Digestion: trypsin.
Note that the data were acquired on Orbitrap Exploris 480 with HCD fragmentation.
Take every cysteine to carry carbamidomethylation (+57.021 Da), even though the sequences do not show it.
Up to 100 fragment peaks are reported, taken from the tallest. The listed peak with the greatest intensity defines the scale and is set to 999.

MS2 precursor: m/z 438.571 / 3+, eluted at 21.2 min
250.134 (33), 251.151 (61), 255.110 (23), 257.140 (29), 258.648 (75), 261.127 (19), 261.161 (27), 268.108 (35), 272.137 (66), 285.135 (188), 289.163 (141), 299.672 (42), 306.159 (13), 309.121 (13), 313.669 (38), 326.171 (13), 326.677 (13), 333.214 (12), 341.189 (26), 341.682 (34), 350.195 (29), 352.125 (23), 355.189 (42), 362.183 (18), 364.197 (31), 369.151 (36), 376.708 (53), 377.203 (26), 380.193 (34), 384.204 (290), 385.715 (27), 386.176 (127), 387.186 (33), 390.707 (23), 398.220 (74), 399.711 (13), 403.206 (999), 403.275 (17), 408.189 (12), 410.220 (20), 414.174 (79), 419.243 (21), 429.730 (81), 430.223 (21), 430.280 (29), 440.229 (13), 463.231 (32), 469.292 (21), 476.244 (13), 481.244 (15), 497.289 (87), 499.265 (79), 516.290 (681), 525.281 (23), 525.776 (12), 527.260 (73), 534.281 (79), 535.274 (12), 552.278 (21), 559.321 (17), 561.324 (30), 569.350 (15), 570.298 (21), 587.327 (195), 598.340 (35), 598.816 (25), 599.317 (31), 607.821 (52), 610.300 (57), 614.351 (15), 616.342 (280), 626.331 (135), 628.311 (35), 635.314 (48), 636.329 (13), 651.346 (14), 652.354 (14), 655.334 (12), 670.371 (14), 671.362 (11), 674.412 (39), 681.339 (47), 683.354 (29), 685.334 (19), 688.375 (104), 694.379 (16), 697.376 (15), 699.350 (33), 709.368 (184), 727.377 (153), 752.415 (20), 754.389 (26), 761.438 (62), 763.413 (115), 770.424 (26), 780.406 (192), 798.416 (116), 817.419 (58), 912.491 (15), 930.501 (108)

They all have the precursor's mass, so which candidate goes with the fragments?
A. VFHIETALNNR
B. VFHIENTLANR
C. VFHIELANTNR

Result: A, VFHIETALNNR.

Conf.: 99%
Peak annotations:
250.134	y4-NH3++
251.151	internal-HI
257.140	internal-FH-CO
258.648	y4++
272.137	y2-NH3
285.135	internal-FH
289.163	y2
313.669	b5++
355.189	b6-H2O++
362.183	internal-HIE-H2O
364.197	b6++
380.193	internal-HIE
384.204	b3
386.176	y3-NH3
390.707	b7-H2O++
398.220	internal-FHI
399.711	b7++
403.206	y3
469.292	a4
481.244	internal-HIET
497.289	b4
499.265	y4-NH3
516.290	y4
525.281	y9-H2O++
525.776	y9-NH3++
527.260	internal-FHIE
534.281	y9++
570.298	b10++
587.327	y5
598.340	a5
598.816	y10-H2O++
599.317	y10-H2O++ isotope
607.821	y10++
626.331	b5
670.371	y6-H2O
688.375	y6
709.368	b6-H2O
727.377	b6
770.424	a7
780.406	b7-H2O
798.416	b7
817.419	y7
912.491	y8-H2O
930.501	y8